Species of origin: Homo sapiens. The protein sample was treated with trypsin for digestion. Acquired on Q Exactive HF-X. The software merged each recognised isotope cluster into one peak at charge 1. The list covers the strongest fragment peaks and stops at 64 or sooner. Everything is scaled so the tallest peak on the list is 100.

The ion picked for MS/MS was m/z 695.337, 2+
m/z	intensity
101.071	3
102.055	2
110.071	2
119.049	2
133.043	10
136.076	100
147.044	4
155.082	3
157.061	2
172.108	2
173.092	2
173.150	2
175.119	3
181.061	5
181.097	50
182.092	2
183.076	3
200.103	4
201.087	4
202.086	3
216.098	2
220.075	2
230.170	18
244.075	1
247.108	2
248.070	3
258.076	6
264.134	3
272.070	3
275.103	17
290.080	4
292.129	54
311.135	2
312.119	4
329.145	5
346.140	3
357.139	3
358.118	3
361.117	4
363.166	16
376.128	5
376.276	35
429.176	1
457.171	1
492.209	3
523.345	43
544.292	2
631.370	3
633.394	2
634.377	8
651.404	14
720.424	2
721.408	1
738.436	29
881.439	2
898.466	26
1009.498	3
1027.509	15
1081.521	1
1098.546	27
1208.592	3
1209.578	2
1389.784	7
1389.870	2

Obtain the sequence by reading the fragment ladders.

For precursor m/z 695.337 and charge 2+: neutral mass 1388.659 Da.

The y ions, taken from the C-terminus, build up from water plus a proton (19.018):
y1 376.276: +357.258 = K(+229.16)
y2 523.345: +147.069 = F
y3 651.404: +128.059 = Q
y4 738.436: +87.032 = S
y5 898.466: +160.030 = C(+57.02)
y6 1027.509: +129.043 = E
y7 1098.546: +71.037 = A
The whole peptide (MH+) lies 291.12 above the last y ion, matching a gap (could be Q + Y, in either order)

The b series is read from the N-terminus and starts from a proton (1.007):
b2 292.129: +291.122 = a gap (could be Q + Y, in either order)
b3 363.166: +71.037 = A
b4 492.209: +129.043 = E

That gives [291.122]AEC(+57.02)SQFK(+229.16); these steps do not settle the rest.

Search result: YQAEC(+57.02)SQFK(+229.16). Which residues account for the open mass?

291.122 = YQ (calculated 291.122)
Total: 1388.660 Da calculated, 1388.659 Da from the precursor.

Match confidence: 99%
Annotation:
mz,ion
101.07,imm. Q
102.06,imm. E
133.04,imm. C(cam)
136.08,imm. Y
172.11,internal QA-CO
173.09,internal AE-CO
183.08,internal AE-H2O
200.10,internal QA
201.09,internal AE
216.10,internal SQ
220.08,internal C(+57.02)S-CO
230.17,cleaved tag
248.07,internal C(+57.02)S
264.13,a2
272.07,internal EC(+57.02)-H2O
275.10,b2-NH3
290.08,internal EC(+57.02)
292.13,b2
311.14,internal QAE-H2O
329.15,internal QAE
346.14,b3-NH3
358.12,internal C(+57.02)SQ-H2O
361.12,internal AEC(+57.02)
363.17,b3
376.13,internal C(+57.02)SQ
376.28,y1
492.21,b4
523.35,y2
633.39,y3-H2O
634.38,y3-NH3
651.40,y3
720.42,y4-H2O
721.41,y4-NH3
738.44,y4
881.44,y5-NH3
898.47,y5
1009.50,y6-H2O
1027.51,y6
1081.52,y7-NH3
1098.55,y7
1208.59,y8-H2O
1209.58,y8-NH3